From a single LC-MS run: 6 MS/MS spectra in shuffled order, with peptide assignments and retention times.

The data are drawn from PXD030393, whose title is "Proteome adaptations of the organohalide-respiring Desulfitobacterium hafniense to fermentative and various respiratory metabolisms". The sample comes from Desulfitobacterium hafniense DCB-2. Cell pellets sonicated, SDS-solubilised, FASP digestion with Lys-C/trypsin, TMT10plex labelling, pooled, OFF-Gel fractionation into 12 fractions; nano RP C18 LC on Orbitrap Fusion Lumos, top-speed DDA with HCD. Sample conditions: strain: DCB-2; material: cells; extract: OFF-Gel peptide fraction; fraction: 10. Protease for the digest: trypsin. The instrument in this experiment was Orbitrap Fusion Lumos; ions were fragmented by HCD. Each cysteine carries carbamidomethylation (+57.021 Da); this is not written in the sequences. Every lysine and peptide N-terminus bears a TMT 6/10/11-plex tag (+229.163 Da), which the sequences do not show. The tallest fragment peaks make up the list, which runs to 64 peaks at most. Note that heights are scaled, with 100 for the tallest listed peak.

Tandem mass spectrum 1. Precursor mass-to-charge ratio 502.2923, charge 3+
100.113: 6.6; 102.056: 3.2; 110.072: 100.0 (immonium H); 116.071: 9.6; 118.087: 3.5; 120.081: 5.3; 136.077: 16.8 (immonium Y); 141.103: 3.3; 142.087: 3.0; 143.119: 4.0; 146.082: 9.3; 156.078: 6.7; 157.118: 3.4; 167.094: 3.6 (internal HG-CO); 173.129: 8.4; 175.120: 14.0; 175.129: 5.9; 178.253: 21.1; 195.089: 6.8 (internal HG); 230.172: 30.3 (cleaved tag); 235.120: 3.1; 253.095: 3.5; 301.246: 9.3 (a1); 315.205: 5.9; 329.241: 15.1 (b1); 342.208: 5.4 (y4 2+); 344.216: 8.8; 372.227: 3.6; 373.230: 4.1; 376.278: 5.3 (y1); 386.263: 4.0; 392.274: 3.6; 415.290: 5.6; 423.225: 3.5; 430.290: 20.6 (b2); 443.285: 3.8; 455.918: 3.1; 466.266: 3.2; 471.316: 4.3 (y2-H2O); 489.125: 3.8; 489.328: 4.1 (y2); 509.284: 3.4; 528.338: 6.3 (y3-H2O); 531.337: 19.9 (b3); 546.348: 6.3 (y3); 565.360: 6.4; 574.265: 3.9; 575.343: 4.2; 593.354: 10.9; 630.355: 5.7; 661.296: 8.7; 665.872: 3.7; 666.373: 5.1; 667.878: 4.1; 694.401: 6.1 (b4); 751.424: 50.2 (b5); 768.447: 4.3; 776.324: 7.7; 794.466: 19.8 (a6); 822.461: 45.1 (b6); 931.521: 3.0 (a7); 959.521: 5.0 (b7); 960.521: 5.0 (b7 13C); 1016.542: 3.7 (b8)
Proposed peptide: VTTYGAHGP(+15.99)K (fairly confident, 90%)
RT: 61.5 min

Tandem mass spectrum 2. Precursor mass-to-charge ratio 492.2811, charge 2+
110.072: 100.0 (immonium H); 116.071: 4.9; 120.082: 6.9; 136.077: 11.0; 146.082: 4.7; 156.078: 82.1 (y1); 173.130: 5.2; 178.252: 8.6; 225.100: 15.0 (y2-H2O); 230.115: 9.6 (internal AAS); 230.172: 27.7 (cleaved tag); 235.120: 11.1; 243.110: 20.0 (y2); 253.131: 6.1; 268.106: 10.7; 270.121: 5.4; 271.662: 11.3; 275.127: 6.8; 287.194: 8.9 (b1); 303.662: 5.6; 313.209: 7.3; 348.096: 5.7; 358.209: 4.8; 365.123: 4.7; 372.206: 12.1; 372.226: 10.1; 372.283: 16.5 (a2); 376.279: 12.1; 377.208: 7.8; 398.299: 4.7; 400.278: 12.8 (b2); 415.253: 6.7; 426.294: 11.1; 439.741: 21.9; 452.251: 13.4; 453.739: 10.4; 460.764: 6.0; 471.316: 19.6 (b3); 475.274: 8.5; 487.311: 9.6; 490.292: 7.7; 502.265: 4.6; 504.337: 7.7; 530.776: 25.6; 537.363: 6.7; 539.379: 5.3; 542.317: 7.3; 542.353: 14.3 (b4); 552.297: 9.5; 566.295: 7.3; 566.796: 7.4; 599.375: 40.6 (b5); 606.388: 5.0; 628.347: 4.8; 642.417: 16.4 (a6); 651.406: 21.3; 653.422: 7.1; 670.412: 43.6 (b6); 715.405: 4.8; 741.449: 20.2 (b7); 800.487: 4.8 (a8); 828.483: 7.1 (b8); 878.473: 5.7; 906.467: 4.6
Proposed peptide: GIAAGAASH (confident, 99%)
RT: 50.5 min

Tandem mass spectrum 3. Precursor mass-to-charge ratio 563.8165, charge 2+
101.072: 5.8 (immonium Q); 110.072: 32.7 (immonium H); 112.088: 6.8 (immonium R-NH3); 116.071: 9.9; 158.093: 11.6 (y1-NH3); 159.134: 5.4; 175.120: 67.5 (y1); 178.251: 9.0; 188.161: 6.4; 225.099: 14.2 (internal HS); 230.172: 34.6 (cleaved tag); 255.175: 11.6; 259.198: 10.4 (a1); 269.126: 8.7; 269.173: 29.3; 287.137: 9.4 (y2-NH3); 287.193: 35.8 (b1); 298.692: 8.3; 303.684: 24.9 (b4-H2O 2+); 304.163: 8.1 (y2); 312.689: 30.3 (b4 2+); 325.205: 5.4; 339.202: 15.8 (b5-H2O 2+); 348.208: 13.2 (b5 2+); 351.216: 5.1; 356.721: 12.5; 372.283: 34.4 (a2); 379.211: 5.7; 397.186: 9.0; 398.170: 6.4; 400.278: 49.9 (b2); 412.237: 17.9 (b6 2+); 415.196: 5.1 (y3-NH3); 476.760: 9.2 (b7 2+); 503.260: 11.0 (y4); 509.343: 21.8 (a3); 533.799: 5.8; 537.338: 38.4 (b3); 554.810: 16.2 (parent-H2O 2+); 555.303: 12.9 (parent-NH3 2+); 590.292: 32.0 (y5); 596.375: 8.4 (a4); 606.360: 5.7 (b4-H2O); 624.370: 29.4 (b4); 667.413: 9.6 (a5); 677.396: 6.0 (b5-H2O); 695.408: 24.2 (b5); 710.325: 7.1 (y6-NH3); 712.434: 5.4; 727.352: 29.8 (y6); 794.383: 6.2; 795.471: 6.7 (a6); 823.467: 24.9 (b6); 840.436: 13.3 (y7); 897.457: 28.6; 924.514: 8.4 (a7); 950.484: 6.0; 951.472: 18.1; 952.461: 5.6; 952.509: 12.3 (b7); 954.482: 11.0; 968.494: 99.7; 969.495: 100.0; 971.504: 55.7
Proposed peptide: GLHSAQER (confident, 99%)
RT: 37.0 min

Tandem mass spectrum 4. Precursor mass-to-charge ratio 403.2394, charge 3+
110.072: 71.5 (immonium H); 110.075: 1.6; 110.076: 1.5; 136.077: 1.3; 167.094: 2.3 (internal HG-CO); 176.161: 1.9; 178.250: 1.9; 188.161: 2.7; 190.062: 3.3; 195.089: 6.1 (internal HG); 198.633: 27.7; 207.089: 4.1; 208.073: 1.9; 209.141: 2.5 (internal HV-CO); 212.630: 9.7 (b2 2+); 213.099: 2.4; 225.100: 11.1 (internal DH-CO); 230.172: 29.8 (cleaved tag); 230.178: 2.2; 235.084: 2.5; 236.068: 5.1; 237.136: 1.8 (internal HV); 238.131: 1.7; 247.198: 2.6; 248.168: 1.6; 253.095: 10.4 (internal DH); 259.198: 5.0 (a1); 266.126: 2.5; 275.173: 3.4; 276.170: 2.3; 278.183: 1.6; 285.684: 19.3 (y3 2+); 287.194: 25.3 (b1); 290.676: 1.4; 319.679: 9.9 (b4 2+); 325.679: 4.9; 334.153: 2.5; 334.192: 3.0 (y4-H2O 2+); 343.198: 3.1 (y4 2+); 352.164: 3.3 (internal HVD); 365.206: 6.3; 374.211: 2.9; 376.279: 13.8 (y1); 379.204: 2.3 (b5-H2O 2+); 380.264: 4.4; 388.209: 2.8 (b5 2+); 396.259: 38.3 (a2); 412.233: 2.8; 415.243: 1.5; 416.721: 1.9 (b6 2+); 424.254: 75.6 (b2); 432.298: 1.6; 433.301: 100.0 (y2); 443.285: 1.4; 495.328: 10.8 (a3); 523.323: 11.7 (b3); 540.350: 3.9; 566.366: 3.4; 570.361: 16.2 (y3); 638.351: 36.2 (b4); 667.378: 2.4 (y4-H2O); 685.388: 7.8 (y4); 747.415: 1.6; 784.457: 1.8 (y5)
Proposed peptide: GHVDHGK (confident, 99%)
RT: 35.5 min

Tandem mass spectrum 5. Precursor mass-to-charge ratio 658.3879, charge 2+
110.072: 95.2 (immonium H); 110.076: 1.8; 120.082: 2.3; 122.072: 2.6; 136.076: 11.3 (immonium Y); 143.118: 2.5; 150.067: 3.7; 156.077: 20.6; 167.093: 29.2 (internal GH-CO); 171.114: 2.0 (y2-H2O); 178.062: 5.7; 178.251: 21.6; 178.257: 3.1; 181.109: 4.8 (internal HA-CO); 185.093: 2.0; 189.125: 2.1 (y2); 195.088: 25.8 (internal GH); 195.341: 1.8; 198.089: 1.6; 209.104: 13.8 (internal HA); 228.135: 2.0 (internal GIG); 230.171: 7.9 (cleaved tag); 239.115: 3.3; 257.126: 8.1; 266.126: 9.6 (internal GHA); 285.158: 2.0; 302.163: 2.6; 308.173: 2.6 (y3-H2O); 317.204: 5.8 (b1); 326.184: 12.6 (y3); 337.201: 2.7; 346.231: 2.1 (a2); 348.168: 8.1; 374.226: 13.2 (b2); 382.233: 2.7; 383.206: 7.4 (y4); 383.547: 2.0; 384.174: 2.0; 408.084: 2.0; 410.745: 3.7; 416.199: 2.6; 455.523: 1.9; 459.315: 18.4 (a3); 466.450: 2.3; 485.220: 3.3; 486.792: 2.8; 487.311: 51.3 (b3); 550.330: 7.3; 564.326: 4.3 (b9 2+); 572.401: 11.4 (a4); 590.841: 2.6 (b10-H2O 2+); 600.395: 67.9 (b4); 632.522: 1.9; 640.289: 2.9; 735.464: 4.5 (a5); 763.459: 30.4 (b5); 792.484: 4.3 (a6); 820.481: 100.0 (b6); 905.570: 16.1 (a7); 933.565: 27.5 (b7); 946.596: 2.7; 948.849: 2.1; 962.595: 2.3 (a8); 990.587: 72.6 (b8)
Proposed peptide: SGLIYGIGHAV (confident, 99%)
RT: 93.1 min

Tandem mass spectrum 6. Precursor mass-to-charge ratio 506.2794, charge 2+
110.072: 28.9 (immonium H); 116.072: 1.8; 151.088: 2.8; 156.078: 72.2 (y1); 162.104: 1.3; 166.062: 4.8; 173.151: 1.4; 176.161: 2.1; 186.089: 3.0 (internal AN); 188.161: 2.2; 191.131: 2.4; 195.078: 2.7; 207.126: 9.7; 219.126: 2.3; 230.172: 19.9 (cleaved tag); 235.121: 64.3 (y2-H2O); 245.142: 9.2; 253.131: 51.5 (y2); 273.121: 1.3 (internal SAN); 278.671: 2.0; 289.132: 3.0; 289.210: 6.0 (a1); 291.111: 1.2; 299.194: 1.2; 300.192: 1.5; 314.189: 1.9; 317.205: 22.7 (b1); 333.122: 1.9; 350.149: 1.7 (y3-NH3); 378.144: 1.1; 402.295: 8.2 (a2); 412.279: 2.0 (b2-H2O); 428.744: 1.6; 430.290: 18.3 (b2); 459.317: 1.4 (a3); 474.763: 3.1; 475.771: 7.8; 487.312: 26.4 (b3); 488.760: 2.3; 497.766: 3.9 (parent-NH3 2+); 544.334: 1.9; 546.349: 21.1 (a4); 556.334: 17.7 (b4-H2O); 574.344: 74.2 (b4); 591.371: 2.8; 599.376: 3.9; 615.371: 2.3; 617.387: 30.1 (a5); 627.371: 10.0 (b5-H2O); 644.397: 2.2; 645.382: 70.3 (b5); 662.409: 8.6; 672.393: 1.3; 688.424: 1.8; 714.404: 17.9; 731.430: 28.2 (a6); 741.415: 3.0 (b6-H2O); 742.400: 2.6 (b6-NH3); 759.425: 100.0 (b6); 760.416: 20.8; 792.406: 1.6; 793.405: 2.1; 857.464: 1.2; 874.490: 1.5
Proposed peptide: SLGSANPH (confident, 99%)
RT: 49.5 min